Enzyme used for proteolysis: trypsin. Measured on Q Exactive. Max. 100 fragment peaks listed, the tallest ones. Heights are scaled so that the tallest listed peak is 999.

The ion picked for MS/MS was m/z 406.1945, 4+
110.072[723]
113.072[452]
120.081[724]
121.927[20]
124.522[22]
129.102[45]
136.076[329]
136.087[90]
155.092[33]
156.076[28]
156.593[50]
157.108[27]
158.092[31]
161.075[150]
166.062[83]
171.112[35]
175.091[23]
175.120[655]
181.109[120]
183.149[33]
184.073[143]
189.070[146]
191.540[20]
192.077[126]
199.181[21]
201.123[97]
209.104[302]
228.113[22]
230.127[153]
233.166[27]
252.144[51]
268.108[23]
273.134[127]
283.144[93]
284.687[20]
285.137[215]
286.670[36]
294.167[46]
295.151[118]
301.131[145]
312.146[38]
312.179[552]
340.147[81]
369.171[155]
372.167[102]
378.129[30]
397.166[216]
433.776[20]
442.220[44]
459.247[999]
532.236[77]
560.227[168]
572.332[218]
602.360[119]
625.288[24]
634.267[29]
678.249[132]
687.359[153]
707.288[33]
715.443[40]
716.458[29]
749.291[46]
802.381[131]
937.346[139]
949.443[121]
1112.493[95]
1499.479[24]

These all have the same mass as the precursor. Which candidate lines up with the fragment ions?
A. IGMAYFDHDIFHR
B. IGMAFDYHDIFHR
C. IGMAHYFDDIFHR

Answer: C (IGMAHYFDDIFHR).

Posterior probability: 99%
Identified fragments:
m/z 459.247: y3
m/z 120.081: imm F
m/z 110.072: imm H
m/z 175.120: y1
m/z 312.179: y2
m/z 136.076: imm Y
m/z 209.104: int AH
m/z 572.332: y4
m/z 397.166: int GMAH
m/z 285.137: int FH
m/z 230.127: y3++
m/z 687.359: y5
m/z 161.075: int GM-CO
m/z 189.070: int GM
m/z 301.131: int HY
m/z 802.381: y6
m/z 273.134: int HY-CO
m/z 949.443: y7
m/z 181.109: int AH-CO
m/z 295.151: y2-NH3
m/z 372.167: int AHY
m/z 340.147: int MAH
m/z 156.593: y2++
m/z 294.167: y2-H2O
m/z 442.220: y3-NH3
m/z 286.670: y4++
m/z 171.112: b2
m/z 158.092: y1-NH3
m/z 378.129: int FDD
m/z 157.108: y1-H2O
m/z 625.288: y9++